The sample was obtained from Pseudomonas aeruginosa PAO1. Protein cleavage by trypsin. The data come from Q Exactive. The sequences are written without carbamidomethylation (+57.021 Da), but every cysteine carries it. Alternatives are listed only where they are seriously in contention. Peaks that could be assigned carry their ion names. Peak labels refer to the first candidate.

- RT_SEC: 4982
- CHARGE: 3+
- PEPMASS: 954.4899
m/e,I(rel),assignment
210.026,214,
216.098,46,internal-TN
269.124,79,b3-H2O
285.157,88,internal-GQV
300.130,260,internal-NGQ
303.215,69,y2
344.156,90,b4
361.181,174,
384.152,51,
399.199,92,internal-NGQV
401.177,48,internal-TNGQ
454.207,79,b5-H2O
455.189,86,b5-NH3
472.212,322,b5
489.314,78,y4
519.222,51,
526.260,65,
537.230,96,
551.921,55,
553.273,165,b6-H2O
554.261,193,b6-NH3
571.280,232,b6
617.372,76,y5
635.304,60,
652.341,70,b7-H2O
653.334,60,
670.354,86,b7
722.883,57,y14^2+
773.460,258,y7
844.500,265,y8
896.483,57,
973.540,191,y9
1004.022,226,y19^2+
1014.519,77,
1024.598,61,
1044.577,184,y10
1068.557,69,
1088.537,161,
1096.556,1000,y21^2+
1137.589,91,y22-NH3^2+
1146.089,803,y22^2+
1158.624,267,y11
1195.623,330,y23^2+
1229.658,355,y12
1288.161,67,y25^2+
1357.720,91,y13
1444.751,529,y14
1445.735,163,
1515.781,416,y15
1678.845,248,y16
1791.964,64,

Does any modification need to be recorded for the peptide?
The answer is no.

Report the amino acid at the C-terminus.
Arginine, R.

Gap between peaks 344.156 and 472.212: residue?
The gap is 128.056, which matches glutamine (Q), residue mass 128.059.

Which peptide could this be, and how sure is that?
ATNGQVVGQSQLYASQANAEAGVQSVKR (secure)

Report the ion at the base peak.
That peak, m/z 1096.556, is y21^2+: the last 21 residues (GQSQLYASQANAEAGVQSVKR), charge 2+.